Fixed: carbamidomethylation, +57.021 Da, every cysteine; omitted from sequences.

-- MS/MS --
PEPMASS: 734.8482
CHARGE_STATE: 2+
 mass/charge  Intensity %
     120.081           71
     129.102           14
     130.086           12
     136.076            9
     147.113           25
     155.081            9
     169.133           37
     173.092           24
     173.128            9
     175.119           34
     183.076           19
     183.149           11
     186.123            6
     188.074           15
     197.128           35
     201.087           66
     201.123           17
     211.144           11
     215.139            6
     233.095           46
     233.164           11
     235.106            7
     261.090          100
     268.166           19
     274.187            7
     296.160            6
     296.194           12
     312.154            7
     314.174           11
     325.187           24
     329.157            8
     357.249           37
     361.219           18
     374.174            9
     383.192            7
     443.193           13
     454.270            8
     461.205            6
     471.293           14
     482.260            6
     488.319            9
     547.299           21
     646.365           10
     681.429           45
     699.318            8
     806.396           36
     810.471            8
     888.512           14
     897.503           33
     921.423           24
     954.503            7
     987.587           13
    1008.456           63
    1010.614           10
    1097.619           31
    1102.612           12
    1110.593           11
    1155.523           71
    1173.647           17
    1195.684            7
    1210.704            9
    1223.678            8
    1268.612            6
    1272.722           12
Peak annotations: {"immonium F": 120.081, "y9": 1155.523, "b2": 201.087, "y8": 1008.456, "y6": 806.396, "y1": 175.119, "a2": 173.092, "y7": 921.423, "y4": 547.299, "b2-H2O": 183.076, "y3": 361.219, "b3": 314.174, "y5": 646.365, "y2": 274.187, "b3-H2O": 296.160, "y10": 1268.612}
First choice: EAIFSDCVWSVR (99%)
Mods: only the fixed ones
Chemical formula: C65H97N17O20S
Mass error: +0.1 ppm
Explained intensity: 38%
Observed mass: 1467.682 Da

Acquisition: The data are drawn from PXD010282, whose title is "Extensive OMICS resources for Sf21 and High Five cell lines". Organisms in this study: Spodoptera frugiperda and Trichoplusia ni. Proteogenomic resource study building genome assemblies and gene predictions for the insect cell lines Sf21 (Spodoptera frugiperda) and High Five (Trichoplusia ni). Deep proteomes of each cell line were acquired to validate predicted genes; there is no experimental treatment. Sample conditions: strain: Sf21; material: cells; extract: tryptic peptides, high pH reversed-phase prefractionated; method: MaxQuant Andromeda peak list, HCD FTMS. The digest was prepared with trypsin. Fragment peaks have been charge-reduced to 1+ wherever their charge could be determined.